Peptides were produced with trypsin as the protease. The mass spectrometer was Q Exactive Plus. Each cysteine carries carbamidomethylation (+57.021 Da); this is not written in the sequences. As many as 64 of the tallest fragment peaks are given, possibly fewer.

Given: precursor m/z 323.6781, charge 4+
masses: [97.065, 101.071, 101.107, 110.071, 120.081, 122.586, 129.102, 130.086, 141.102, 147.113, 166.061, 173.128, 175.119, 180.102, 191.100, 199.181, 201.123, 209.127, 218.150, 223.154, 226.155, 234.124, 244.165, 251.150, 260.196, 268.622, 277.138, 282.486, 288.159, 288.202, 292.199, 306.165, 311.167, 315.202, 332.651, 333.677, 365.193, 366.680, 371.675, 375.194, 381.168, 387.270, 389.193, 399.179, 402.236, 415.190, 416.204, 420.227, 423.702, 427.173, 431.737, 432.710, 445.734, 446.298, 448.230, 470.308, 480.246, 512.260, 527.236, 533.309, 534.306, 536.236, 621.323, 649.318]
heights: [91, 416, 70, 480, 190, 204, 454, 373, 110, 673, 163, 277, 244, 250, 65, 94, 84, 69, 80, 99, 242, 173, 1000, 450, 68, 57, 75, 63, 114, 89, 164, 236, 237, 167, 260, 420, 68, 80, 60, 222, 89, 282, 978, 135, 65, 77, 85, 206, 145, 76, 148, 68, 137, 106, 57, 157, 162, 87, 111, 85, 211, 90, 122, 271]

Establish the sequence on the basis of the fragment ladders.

The precursor at m/z 323.6781, charge 4+, has a neutral mass of 1290.683 Da.

The y series is read from the C-terminus and starts from water plus a proton (19.018):
y1 147.113: +128.095 = K
y2 244.165: +97.052 = P
y3 315.202: +71.037 = A
y4 402.236: +87.034 = S
End of the y ladder to MH+: 889.45 = residues left unassigned

b ladder from the N-terminus, baseline proton = 1.007:
b2 251.150: +250.143 = possibly H + L/I (order not shown)
b3 365.193: +114.043 = N
b4 512.260: +147.067 = F
b5 649.318: +137.058 = H

From b 649.318, y 402.236 and the neutral mass: 241.14 = possibly L/I + Q (order not shown)

Result: [250.143 Da]NFH[241.14 Da]SAPK, incomplete where a mass is shown.

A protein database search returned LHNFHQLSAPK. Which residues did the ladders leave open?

The gap of 250.143 is LH, calculated 250.143.
The gap of 241.14 is QL, calculated 241.143.
Calculated mass 1290.683 Da; observed 1290.683 Da.

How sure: firm, 99%
Fragment ions:
244.165 → y2
389.193 → b6++
147.113 → y1
110.071 → Imm-H
129.102 → y1-H2O
251.150 → b2
101.071 → Imm-Q
130.086 → y1-NH3
173.128 → LS-CO internal
649.318 → b5
226.155 → y2-H2O
122.586 → y2++
120.081 → Imm-F
315.202 → y3
480.246 → b8-H2O++
445.734 → b7++
399.179 → HNF internal
621.323 → a5
527.236 → NFHQ internal
223.154 → a2
536.236 → HNFH internal
512.260 → b4
201.123 → LS internal
101.107 → Imm-K
365.193 → b3
402.236 → y4